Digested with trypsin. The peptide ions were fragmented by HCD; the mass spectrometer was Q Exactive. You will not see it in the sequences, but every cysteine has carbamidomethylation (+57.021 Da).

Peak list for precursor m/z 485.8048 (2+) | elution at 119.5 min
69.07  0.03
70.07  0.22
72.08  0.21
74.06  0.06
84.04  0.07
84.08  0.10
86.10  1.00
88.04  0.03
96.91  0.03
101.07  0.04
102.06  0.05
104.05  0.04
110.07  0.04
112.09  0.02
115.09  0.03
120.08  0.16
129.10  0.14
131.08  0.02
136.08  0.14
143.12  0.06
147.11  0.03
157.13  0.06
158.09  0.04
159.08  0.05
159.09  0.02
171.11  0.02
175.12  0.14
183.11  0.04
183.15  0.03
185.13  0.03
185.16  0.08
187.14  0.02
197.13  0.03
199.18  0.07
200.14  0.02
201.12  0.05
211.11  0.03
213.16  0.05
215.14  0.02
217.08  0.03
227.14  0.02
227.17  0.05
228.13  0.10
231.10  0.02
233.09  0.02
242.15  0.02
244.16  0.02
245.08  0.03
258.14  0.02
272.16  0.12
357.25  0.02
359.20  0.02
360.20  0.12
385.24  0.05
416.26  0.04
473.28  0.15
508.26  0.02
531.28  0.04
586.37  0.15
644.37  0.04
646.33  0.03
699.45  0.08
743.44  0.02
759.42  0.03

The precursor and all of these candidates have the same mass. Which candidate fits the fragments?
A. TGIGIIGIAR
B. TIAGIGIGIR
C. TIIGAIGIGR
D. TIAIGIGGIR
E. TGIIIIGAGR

E, sequence TGIIIIGAGR. Matched b and y ions per candidate: 5 for A, 2 for B, 4 for C, 2 for D and 8 for E.

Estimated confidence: 0.99
Ions assigned: imm L/I = 86.10 | y5 = 473.28 | y6 = 586.37 | y1 = 175.12 | b3 = 272.16 | y4 = 360.20 | y7 = 699.45 | II-CO internal = 199.18 | a1 = 74.06 | GI-CO internal = 143.12 | b2 = 159.08 | b4 = 385.24 | II internal = 227.17 | y1-NH3 = 158.09 | a4 = 357.25 | GI internal = 171.11 | a3 = 244.16 | IGA internal = 242.15 | imm R-NH3 = 112.09 | a2 = 131.08